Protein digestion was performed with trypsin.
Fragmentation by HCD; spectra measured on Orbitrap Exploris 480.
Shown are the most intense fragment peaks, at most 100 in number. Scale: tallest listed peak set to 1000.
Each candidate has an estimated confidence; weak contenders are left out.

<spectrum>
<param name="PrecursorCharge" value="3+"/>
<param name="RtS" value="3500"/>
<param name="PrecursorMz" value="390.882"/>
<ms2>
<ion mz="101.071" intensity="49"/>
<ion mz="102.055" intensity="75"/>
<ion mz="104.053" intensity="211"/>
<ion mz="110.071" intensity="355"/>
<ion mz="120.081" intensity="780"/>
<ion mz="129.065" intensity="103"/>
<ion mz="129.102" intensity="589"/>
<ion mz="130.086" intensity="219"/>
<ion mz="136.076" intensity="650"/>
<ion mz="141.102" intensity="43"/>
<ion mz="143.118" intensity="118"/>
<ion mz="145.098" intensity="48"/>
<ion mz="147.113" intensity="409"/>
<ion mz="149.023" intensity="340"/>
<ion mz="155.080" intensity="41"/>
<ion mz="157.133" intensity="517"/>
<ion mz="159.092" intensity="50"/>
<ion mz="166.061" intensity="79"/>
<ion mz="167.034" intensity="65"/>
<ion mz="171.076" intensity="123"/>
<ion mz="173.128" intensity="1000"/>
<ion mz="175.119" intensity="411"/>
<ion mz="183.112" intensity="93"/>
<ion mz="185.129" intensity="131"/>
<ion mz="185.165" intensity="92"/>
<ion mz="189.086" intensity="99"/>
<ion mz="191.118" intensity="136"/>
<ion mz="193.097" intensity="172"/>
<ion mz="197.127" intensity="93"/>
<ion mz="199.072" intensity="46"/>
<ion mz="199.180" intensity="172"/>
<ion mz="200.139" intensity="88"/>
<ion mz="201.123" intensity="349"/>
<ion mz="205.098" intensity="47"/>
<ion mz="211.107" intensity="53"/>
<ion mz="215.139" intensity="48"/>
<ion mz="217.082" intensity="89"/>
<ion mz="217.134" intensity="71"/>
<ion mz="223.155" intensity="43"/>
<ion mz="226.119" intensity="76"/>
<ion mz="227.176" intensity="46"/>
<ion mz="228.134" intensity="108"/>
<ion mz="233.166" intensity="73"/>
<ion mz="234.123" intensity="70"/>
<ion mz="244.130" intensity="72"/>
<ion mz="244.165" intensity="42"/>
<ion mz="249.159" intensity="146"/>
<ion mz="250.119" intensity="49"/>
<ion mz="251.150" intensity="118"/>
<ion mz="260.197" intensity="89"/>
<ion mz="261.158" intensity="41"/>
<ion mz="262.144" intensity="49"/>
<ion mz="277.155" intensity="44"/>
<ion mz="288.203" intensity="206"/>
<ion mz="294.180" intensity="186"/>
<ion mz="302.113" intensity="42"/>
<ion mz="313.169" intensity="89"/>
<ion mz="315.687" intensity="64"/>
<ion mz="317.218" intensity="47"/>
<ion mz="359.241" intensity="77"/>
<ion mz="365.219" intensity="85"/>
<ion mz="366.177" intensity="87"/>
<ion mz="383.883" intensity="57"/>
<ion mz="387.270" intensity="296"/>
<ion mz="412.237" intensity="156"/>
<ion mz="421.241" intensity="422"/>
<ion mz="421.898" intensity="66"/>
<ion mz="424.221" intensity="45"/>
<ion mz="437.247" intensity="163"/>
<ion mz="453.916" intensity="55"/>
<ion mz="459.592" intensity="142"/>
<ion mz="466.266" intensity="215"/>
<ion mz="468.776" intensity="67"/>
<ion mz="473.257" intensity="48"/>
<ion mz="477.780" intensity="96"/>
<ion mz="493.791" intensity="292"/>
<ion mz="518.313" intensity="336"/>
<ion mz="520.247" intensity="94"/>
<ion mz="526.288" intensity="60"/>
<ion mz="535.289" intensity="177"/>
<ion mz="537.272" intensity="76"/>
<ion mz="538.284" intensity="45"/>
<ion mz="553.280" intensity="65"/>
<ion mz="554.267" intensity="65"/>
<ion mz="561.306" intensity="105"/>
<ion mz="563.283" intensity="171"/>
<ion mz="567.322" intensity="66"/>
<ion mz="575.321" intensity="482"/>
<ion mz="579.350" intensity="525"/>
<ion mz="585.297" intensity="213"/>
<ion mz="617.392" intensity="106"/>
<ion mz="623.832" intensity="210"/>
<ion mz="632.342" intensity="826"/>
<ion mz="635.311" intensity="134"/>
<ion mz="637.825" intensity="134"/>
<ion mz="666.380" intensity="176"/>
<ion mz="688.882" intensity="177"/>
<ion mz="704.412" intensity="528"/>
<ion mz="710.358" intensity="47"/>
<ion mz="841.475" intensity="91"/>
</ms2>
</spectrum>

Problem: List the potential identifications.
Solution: TDIHSVMVLR
Assignment confidence: secure

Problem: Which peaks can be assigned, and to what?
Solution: 104.053 -> M immonium | 110.071 -> H immonium | 175.119 -> y1 | 189.086 -> a2 | 199.072 -> b2-H2O | 217.082 -> b2 | 251.150 -> y4-NH3^2 | 288.203 -> y2 | 366.177 -> internal DIH | 387.270 -> y3 | 412.237 -> y7-H2O^2 | 421.241 -> y7^2 | 468.776 -> y8-H2O^2 | 477.780 -> y8^2 | 518.313 -> y4 | 526.288 -> y9-H2O^2 | 535.289 -> y9^2 | 554.267 -> b5 | 617.392 -> y5 | 635.311 -> b6-H2O | 704.412 -> y6 | 841.475 -> y7

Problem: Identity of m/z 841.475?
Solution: m/z 841.475: y7, the last 7 residues (HSVMVLR), charge 1+.

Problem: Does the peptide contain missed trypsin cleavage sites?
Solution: No missed cleavages.